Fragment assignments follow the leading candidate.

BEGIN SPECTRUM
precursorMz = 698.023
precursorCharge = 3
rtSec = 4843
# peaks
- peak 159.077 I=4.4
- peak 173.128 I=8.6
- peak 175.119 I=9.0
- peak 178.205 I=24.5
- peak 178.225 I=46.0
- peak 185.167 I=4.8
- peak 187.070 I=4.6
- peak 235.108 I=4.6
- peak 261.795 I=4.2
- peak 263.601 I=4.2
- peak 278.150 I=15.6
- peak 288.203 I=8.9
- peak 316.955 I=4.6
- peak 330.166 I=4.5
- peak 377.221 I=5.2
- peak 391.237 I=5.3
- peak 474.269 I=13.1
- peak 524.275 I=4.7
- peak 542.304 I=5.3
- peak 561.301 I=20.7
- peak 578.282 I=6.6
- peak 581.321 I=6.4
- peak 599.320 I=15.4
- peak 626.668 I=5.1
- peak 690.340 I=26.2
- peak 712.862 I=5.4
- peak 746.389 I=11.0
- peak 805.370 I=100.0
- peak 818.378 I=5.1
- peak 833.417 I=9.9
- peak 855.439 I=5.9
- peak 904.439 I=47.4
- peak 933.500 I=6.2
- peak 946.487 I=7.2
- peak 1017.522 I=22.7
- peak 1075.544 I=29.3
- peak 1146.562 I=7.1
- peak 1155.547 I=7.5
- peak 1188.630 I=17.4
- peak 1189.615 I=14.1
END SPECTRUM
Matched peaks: y1 175.12, y2 288.20, y4 474.27, y5 561.30, y6 690.34, y7 805.37, y8 904.44, y9 1017.52, y10 1146.56, b2 187.07, b5 599.32, b6 746.39, b7 833.42, b9 1075.54, b10 1188.63, b4-NH3++ 235.11, a2 159.08, internal-SLE 330.17
Ranked matches:
- GEGK(+114.04)LFSLELVDESGEIR	firm, 99%
Molecular formula: C90H146N24O33
Monoisotopic mass: 2091.0484 Da
Share of listed intensity explained: 64%
Cleavages seen: 13 of 17
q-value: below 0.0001
Source protein: Replication protein A 70 kDa DNA-binding subunit (RPA1, P27694)
Observed mass: 2091.047 Da
Stretches of unproven order: G1-E2, G3-L5, G15-E16

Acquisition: The sample analysed here came from Homo sapiens. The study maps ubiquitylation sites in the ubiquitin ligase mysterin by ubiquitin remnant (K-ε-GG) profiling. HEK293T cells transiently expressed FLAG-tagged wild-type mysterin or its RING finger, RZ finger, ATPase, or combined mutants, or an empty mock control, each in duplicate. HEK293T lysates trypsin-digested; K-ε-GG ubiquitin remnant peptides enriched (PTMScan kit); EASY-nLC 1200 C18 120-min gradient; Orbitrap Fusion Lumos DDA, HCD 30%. Sample conditions: strain: HEK293T; material: cells; genotype: mysterin wild type overexpression; extract: K-ε-GG ubiquitin remnant peptide enrichment. Proteins were subjected to digestion with trypsin. Instrument: Orbitrap Fusion Lumos; fragmentation: HCD.